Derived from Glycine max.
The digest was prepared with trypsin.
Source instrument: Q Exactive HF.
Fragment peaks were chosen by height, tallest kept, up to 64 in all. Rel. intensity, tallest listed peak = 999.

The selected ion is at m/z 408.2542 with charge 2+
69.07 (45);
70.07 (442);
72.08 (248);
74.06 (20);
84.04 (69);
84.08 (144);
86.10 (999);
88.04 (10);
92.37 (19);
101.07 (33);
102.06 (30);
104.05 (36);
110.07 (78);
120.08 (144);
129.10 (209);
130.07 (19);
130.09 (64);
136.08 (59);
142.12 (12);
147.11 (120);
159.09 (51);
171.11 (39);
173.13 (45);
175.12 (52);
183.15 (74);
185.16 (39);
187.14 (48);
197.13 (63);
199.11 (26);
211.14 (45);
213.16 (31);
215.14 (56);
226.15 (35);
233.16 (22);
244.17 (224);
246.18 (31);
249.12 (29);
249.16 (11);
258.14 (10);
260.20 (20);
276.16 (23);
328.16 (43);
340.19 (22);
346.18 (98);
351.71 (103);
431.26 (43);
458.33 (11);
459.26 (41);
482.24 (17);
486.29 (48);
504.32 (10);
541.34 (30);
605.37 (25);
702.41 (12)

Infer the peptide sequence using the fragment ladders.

The precursor ion (m/z 408.2542, charge 2+) has a neutral mass of 814.494 Da.

In the y series, reading runs from the C-terminus and begins at water plus a proton (19.018):
y1 147.11: +128.09 = K
y2 244.17: +97.06 = P
y4 504.32: +260.15 = possibly F + L/I (order not shown)
y5 605.37: +101.05 = T
y6 702.41: +97.04 = P
From the final y ion to the whole peptide (MH+): 113.09 = L/I

Reading from the N-terminal end, the b series starts at a proton (1.007):
b2 211.14: +210.13 = possibly L/I + P (order not shown)
b4 459.26: +248.12 = possibly F + T (order not shown)
From the last b ion to the whole peptide (MH+ - H2O): 338.23 = a gap, left open

Given the precursor mass, the b ion at 459.26 and the y ion at 504.32 break bonds that are 147.07 apart: F
Given the precursor mass, the b ion at 459.26 and the y ion at 244.17 break bonds that are 113.08 apart: L/I

With a calculated mass of 814.495 Da, IPTFIPK is the matched peptide. Telling L from I takes more than these masses.

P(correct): 99%
Peaks accounted for: 147.11 (y1+ +K); 244.17 (y2+ +P); 504.32 (y4+ +FI); 605.37 (y5+ +T); 702.41 (y6+ +P); 351.71 (y6++); 211.14 (b2+ +IP); 459.26 (b4+ +TF); 129.10 (y1-H2O+); 130.09 (y1-NH3+); 226.15 (y2-H2O+); 183.15 (a2+); 431.26 (a4+); 171.11 (internal PT-CO); 199.11 (internal PT); 249.12 (internal TF); 328.16 (internal PTF-H2O); 346.18 (internal PTF); 70.07 (imm. P); 74.06 (imm. T); 84.08 (imm. K-NH3); 86.10 (imm. L/I); 120.08 (imm. F)